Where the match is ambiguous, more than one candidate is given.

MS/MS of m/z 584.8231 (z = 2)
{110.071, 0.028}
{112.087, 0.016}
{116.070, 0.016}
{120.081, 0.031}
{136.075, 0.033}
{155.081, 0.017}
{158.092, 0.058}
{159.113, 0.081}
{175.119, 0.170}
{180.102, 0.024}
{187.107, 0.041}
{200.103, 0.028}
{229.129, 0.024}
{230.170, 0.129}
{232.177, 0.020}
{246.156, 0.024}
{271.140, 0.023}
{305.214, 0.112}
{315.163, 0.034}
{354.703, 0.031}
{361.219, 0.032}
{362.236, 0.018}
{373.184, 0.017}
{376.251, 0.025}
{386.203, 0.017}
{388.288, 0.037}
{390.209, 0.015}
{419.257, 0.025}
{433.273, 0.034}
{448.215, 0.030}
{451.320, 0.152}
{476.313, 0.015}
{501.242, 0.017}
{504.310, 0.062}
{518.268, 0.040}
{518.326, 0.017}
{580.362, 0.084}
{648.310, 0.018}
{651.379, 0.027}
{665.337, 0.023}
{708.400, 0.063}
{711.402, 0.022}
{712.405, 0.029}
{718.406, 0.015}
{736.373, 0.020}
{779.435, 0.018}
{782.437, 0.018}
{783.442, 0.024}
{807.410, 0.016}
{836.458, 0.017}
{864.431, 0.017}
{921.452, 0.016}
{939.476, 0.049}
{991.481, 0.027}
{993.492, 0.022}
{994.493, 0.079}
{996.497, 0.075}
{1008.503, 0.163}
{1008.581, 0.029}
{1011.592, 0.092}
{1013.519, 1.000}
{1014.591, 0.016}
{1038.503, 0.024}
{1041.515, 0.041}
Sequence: [TMTpro]-GAAFGAGSAR
Assignment confidence: near certain
Theoretical neutral mass: 1167.6321 Da | Error: -0.4 ppm | Backbone bonds with an ion: 9 of 9 | Protein match: WAS/WASL-interacting protein family member 1 (Wipf1, Q8K1I7) | Position in protein: 220-229 | Protein's organism: Mus musculus | Stretches of unproven order: none
Identified fragments: 112.09 [R-NH3 immonium]; 120.08 [F immonium]; 158.09 [y1-NH3]; 175.12 [y1]; 229.13 [y2-NH3]; 246.16 [y2]; 305.21 [cleaved tag]; 362.24 [b1]; 373.18 [y4-NH3]; 390.21 [y4]; 433.27 [b2]; 476.31 [a3]; 501.24 [y6-NH3]; 504.31 [b3]; 518.27 [y6]; 648.31 [y7-NH3]; 651.38 [b4]; 665.34 [y7]; 708.40 [b5]; 736.37 [y8]; 779.44 [b6]; 807.41 [y9]; 836.46 [b7]

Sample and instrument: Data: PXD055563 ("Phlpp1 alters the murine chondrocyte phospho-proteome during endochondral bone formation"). The sample analysed here came from Mus musculus. The sample: material: chondrocytes; extract: total protein (unenriched); fraction: 04. Protein cleavage by trypsin. Spectra were acquired on Orbitrap Fusion Lumos.